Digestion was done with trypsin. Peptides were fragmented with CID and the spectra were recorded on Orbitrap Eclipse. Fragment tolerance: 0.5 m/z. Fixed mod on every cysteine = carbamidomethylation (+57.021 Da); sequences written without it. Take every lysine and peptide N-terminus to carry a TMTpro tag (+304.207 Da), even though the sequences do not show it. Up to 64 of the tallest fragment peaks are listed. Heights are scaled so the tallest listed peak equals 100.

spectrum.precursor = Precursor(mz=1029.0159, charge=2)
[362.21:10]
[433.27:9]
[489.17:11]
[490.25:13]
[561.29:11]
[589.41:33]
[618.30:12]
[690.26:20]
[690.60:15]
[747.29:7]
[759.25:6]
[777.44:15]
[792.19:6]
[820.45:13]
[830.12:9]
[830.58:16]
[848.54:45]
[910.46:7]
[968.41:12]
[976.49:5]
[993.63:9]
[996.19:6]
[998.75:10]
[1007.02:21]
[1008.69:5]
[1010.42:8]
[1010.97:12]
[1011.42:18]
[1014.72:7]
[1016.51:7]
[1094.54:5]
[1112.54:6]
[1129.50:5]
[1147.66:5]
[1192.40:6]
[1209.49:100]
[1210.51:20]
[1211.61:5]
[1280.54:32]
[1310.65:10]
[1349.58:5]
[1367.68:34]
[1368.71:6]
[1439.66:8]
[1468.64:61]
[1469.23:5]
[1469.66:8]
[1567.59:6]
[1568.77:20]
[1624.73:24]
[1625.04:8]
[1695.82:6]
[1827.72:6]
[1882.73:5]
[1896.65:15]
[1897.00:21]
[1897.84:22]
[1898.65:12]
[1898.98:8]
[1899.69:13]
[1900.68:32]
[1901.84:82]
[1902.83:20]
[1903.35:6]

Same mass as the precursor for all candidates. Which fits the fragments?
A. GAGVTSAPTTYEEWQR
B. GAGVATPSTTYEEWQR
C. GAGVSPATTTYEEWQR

Candidate A: GAGVTSAPTTYEEWQR. b and y ions matched in the spectrum: 25 for A, 20 for B and 20 for C.

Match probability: 99%
Peak assignments:
b1: 362.21
b2: 433.27
y3: 489.17
b3: 490.25
a4: 561.29
b4: 589.41
y4: 618.30
b5: 690.26
y5: 747.29
b6: 777.44
a7: 820.45
b7-H2O: 830.58
b7 or y15 2+: 848.54
y6: 910.46
y7: 1011.42
y8-H2O: 1094.54
y8: 1112.54
b10-H2O: 1129.50
b10: 1147.66
y9: 1209.49
y9 M+1: 1210.51
y10: 1280.54
b11: 1310.65
y11-H2O: 1349.58
y11: 1367.68
y11 M+1: 1368.71
b12: 1439.66
y12: 1468.64
y13: 1567.59
b13: 1568.77
y14: 1624.73
y15: 1695.82